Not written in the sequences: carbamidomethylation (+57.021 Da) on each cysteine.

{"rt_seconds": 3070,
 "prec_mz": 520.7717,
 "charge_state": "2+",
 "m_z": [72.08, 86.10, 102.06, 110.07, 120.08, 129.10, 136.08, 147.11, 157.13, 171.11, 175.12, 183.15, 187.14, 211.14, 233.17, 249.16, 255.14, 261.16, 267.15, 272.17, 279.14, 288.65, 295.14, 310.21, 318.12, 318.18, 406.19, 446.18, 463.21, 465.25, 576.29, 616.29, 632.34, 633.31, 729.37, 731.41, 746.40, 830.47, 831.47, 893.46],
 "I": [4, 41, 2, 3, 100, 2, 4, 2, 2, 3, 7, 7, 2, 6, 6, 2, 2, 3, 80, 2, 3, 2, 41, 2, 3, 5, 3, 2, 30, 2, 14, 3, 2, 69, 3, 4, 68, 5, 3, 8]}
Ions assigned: 120.08: imm(F), 267.15: a2, 633.31: y6, 746.40: y7, 295.14: b2, 86.10: imm(L/I), 463.21: y4, 576.29: y5, 893.46: y8, 175.12: y1, 233.17: internal FL-CO, 318.18: internal FLG, 261.16: internal FL, 729.37: y7-NH3, 318.12: y2-NH3, 171.11: internal LG, 406.19: y3, 616.29: y6-NH3, 446.18: y4-NH3, 465.25: b4, 288.65: y5^2+
First choice: FFLGLGACR
How sure: almost certain, 99%
Precursor mass error: +1.5 ppm
Bond coverage: 7 of 8
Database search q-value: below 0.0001
Observed mass: 1039.529 Da
Stretches of unproven order: A7-C8

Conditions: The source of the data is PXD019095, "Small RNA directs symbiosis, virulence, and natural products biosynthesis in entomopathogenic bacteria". The sample comes from Photorhabdus laumondii. The peptides come from proteins digested with trypsin. Note that the instrument was Q Exactive.